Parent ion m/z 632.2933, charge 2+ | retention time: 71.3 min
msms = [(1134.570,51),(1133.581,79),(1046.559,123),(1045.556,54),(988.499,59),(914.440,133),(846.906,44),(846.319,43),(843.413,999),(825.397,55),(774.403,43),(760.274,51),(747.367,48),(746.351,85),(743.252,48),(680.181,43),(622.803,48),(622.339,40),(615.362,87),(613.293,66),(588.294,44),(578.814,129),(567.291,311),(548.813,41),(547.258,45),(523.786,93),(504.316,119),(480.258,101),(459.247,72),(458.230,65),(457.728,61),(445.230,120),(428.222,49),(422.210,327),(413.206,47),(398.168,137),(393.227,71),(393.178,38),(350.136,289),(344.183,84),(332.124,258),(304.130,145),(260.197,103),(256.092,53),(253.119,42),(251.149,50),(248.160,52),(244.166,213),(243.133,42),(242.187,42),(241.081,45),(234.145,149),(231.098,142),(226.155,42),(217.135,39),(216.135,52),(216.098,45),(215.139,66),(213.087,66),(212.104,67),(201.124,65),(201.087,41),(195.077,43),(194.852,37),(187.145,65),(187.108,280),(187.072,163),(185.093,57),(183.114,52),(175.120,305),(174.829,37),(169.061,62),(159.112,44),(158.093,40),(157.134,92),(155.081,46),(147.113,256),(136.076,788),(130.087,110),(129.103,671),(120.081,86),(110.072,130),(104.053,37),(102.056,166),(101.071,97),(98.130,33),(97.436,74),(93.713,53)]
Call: EGYAPGTEFHR
Certainty: secure, 99%
Mods: none; Calculated monoisotopic mass: 1262.5680 Da; Error: +3.2 ppm; Intensity explained: 42%; Backbone bonds with an ion: 6 of 10; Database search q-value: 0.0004; Precursor neutral mass: 1262.572 Da
Peak assignments: 102.056 = a1; 110.072 = imm(H); 120.081 = imm(F); 136.076 = imm(Y); 155.081 = internal-PG; 158.093 = y1-NH3; 169.061 = b2-H2O; 175.120 = y1; 187.072 = b2; 213.087 = internal-TE-H2O; 231.098 = internal-TE; 332.124 = b3-H2O; 350.136 = b3; 413.206 = y7-H2O(2+); 422.210 = y7(2+); 457.728 = y8(2+); 458.230 = y8(2+) 13C; 459.247 = y3; 588.294 = y4; 825.397 = y7-H2O; 843.413 = y7

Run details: The sample is from Mus musculus. The digesting enzyme was trypsin. Fragmentation by HCD; spectra measured on Q Exactive Plus.